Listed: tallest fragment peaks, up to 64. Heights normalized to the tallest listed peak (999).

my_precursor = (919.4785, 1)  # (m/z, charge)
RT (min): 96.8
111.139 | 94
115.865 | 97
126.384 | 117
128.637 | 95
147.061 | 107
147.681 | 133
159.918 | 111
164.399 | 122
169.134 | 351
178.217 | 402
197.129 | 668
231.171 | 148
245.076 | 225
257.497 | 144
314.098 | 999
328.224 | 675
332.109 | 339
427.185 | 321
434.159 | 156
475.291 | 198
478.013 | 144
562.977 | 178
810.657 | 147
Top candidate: DESLFPVL
Match confidence: 99%
Formula: C43H66N8O14; Matched intensity: 32%; Bond coverage: 5 of 7; Protein: DNA excision repair protein ERCC-5 (ERCC5, P28715); Organism: Homo sapiens; Observed mass: 918.471 Da
Fragment assignments:
231.171 y2
245.076 b2
328.224 y3
332.109 b3
427.185 b4-H2O
475.291 y4

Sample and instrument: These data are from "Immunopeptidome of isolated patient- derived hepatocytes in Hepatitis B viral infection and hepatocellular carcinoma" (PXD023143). The sample is from Homo sapiens. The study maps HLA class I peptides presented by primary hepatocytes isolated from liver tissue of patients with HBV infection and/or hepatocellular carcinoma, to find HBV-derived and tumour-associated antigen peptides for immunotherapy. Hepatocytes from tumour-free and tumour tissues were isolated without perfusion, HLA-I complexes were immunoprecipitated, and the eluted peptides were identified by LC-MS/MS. Recorded for this sample: extract: HLA-I bound peptides (immunoprecipitation). Proteolytic digestion was not part of the sample preparation. Tandem mass spectra were obtained on Orbitrap Fusion Lumos by means of HCD fragmentation.